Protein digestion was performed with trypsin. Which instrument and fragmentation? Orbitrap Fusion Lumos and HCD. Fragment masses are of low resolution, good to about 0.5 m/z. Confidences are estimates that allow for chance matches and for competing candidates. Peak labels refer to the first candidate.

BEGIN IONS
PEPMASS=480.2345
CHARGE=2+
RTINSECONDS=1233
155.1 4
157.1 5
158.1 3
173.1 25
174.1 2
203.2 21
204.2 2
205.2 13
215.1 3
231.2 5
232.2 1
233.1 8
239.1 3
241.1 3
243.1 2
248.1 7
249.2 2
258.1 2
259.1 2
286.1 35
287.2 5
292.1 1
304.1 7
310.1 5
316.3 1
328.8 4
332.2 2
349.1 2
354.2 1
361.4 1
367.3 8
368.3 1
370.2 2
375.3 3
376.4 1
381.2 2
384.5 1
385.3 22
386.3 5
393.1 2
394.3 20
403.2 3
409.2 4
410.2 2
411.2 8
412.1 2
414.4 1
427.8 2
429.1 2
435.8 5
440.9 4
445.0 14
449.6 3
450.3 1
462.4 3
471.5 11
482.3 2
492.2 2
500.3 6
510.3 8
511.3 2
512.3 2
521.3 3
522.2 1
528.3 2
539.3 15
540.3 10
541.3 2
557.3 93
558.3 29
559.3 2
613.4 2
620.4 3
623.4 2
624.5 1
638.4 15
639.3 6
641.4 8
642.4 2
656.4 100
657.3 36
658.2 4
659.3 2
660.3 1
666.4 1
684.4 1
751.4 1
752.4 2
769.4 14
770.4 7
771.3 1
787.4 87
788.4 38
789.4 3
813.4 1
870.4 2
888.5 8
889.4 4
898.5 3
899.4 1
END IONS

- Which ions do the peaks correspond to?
  248.1 (y(2)); 500.3 (y(4)); 557.3 (y(5)); 656.4 (y(6)); 787.4 (y(7)); 394.3 (y(7)²⁺); 888.5 (y(8)); 445.0 (y(8)²⁺); 173.1 (b(2)); 304.1 (b(3)); 403.2 (b(4)); 231.2 (y(2)-NH3); 367.3 (y(3)-H2O); 482.3 (y(4)-H2O); 539.3 (y(5)-H2O); 638.4 (y(6)-H2O); 769.4 (y(7)-H2O); 155.1 (b(2)-H2O); 286.1 (b(3)-H2O); 375.3 (a(4)); 385.3 (y(3) or b(4)-H2O); 471.5 (parent-H2O²⁺); 368.3 (y(3)-H2O+i); 558.3 (y(5)+i); 657.3 (y(6)+i); 788.4 (y(7)+i); 889.4 (y(8)+i)

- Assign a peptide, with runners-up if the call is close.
  1. ATMVGDHTK	almost certain

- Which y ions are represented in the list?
  y2, y4, y5, y6, y7 and y8.